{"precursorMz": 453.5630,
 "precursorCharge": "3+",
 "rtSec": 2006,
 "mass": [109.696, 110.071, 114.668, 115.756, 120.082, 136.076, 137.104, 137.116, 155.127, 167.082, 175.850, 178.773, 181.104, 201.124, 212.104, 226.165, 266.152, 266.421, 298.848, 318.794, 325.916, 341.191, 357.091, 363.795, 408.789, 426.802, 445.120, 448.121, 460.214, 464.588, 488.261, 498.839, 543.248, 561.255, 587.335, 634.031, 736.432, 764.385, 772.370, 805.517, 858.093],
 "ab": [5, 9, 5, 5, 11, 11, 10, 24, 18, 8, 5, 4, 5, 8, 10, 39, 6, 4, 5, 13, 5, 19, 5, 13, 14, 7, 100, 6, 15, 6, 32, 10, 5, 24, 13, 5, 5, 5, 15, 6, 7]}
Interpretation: K(+8.01)YC(+57.02)TPNVFDAK(+8.01), 99%
Mods: a heavy SILAC label on K1, carbamidomethylation on C3 and a heavy SILAC label on K11
Molecular formula: C48[13C]12H91N11[15N]4O18S
Calculated monoisotopic mass: 1357.6671 Da
Bond coverage: 7 of 10
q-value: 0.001
Protein match: Phosphoserine aminotransferase (serC, Q8XEA7)
Position in protein: 112-122
Measured neutral mass: 1357.667 Da
Interpreted peaks: {"y1": 155.127, "y2": 226.165, "y3": 341.191, "y4": 488.261, "y5": 587.335, "b3": 460.214, "b4": 561.255, "y1-H2O": 137.116, "b4-H2O": 543.248, "Imm-F": 120.082, "Imm-Y": 136.076}

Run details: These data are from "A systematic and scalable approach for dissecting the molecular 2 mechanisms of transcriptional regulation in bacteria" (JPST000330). Taxonomy: Escherichia coli. The study combines massively parallel reporter assays, DNA affinity chromatography with SILAC mass spectrometry, and information-theoretic modelling to dissect bacterial promoters in Escherichia coli. Promoter DNA regions, such as those of dgoR and purT, are used as baits to identify the transcription factors that bind them, with scrambled DNA as a control. Peptides were generated by digestion with trypsin. For these measurements the instrument was LTQ Orbitrap Elite and fragmentation was done by HCD.